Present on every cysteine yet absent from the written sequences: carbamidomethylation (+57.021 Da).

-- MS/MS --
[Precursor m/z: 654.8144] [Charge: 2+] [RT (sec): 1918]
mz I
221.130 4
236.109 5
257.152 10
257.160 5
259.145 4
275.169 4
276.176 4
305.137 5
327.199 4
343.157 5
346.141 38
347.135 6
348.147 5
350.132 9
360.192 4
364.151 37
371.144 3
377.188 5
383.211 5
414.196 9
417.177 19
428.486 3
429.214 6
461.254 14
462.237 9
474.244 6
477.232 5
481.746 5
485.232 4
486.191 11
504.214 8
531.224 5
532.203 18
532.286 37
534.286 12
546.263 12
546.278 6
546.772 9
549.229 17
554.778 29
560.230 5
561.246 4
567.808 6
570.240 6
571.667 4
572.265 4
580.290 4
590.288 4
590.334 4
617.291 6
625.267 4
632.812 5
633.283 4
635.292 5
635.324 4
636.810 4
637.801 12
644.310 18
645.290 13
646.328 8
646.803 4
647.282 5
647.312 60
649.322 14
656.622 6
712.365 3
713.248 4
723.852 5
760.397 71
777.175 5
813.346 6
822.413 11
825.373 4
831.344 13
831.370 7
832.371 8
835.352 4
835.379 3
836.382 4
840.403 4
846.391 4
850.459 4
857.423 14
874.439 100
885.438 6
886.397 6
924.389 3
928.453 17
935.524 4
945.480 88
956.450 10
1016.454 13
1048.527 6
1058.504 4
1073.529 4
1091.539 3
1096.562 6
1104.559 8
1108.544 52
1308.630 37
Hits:
1) EAYANLDAWQK | secure
Molecular formula: C59H85N15O19
Monoisotopic mass: 1307.6146 Da
Mass error: -0.3 ppm
Explained intensity: 63%
Bond coverage: 9 of 10
Protein match: Acetyl-coenzyme A carboxylase carboxyl transferase subunit alpha (accA, B8H2N7)
Location: 51-61
Order not shown by the fragments: Q10-K11
Matched peaks: y2-H2O at 257.160 | y2 at 275.169 | int NLD at 343.157 | b3-H2O at 346.141 | b3 at 364.151 | int ANLD at 414.196 | b4-H2O at 417.177 | y7-NH3++ at 429.214 | y3 at 461.254 | int YANL at 462.237 | b5-H2O at 531.224 | b5-NH3 at 532.203 | y4 at 532.286 | y9-NH3++ at 546.263 | b5 at 549.229 | y9++ at 554.778 | y10++ at 590.288 | b6-H2O at 644.310 | b6-NH3 at 645.290 | y5 at 647.312 | y6 at 760.397 | b8-NH3 at 831.344 | y7-NH3 at 857.423 | y7 at 874.439 | y8-NH3 at 928.453 | y8 at 945.480 | b9-H2O at 1016.454 | y9 at 1108.544

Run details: The sample material stems from Caulobacter vibrioides NA1000. Sample conditions: strain: NA1000; medium: PYE. Digestion of the proteins employed trypsin. The experiment used timsTOF Pro as its mass spectrometer.